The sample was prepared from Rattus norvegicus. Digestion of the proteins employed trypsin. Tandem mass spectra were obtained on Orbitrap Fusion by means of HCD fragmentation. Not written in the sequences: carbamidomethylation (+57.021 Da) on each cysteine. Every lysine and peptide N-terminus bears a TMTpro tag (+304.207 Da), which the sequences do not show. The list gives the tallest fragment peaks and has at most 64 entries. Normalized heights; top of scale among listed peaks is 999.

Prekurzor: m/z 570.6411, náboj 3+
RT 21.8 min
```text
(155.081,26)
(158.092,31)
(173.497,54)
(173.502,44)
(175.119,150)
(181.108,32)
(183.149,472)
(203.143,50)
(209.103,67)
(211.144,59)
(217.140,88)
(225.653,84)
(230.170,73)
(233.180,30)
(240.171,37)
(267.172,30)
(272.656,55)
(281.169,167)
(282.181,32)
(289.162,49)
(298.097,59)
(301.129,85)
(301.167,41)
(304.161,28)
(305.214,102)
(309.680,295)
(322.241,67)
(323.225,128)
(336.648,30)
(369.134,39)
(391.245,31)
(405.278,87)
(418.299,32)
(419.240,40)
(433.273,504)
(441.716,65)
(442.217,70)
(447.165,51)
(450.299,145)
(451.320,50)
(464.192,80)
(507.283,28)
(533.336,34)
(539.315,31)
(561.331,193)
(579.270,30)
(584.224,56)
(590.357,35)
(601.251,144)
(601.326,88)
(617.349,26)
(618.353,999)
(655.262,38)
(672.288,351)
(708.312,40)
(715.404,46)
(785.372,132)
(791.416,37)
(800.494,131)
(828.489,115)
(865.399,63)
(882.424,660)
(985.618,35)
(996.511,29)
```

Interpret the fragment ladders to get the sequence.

The precursor has m/z 570.6411 and charge 3+, which gives a neutral mass of 1708.901 Da.

y ions: C-terminus first, starting mass water plus a proton (19.018):
y1 175.119: +156.101 = R
y2 304.161: +129.042 = E
y3 464.192: +160.031 = C(+57.02)
y4 601.251: +137.059 = H
y5 672.288: +71.037 = A
y6 785.372: +113.084 = L/I
y7 882.424: +97.052 = P
From: last y ion; to: whole peptide (MH+); difference: 827.48 = residues not identified by this step

With a proton (1.007) as the starting point, the b ladder from the N-terminus reads:
b1 433.273: +432.266 = Q with the terminal +304.21
b2 561.331: +128.058 = Q
b3 618.353: +57.022 = G
b4 715.404: +97.051 = P
b5 828.489: +113.085 = L/I

Peptide: QQGPIPIAHCER | calculated mass: 1708.900 Da. The mass differences alone cannot distinguish L from I.

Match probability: 0.99
What each peak is:
618.353	b3
882.424	y7
433.273	b1
183.149	int(PI-CO)
672.288	y5
561.331	b2
175.119	y1
601.251	y4
785.372	y6
800.494	a5
828.489	b5
305.214	intact tag
601.326	b3-NH3
405.278	a1
301.129	y4^2+
464.192	y3
442.217	y7^2+ isotope
209.103	int(AH)
441.716	y7^2+
865.399	y7-NH3
298.097	int(HC)
211.144	int(PI)
584.224	y4-NH3
447.165	y3-NH3
715.404	b4
419.240	int(PIAH)
708.312	int(PIAHCE)
369.134	int(AHC)
655.262	y5-NH3
590.357	a3
533.336	a2
282.181	int(PIA)
181.108	int(AH-CO)
158.092	y1-NH3
579.270	int(PIAHC)
336.648	y5^2+
304.161	y2
155.081	int(GP)